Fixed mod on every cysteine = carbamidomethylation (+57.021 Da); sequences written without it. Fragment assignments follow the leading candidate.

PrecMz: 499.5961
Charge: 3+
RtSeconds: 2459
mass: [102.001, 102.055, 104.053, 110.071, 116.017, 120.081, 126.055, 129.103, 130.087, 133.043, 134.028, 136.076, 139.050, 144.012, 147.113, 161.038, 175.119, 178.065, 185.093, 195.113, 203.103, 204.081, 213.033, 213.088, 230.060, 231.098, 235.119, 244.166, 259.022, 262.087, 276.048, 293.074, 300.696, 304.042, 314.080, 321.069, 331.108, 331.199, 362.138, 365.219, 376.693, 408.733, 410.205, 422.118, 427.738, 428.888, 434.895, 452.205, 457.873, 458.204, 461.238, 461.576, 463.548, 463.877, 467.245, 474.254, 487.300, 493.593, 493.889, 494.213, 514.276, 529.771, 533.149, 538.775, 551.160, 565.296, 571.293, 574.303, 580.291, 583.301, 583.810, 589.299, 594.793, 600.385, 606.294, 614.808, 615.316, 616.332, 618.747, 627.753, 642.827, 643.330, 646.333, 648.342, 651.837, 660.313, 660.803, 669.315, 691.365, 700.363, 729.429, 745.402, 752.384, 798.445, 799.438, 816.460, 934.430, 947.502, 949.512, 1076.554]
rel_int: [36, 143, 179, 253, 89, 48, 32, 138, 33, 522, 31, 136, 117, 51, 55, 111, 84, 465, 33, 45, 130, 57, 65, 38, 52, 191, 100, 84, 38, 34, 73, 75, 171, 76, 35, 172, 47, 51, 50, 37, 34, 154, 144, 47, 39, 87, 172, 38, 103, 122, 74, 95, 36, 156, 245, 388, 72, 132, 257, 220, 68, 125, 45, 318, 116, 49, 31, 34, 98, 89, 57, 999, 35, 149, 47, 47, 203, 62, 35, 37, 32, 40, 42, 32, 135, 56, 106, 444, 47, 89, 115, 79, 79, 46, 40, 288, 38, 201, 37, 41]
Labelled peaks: H immonium at 110.07; y1 at 175.12; b2 at 195.11; y6 2+ at 376.69; y11 3+ at 434.90; y12 3+ at 467.25; prec-H2O 3+ at 493.59; y4 at 514.28; y10-H2O 2+ at 574.30; y10 2+ at 583.30; y5 at 615.32; y11-H2O 2+ at 642.83; y11-NH3 2+ at 643.33; b6 at 646.33; y11 2+ at 651.84; y12-H2O 2+ at 691.37; y12 2+ at 700.36; b7 at 745.40; y6 at 752.38
ID: PPHSVQVHTTTHR - 0.85
Chemical formula: C64H101N23O19
Calculated monoisotopic mass: 1495.7644 Da
Error: +1.4 ppm
Share of listed intensity explained: 17%
Cleavages seen: 8 of 12
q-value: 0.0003
Measured neutral mass: 1495.766 Da

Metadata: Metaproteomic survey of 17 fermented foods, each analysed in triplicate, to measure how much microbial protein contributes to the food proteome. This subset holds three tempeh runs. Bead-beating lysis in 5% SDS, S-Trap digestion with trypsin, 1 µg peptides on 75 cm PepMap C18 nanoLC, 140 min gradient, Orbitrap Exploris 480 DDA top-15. Proteins were digested with trypsin. Instrument used: Orbitrap Exploris 480. Fragmentation used: HCD.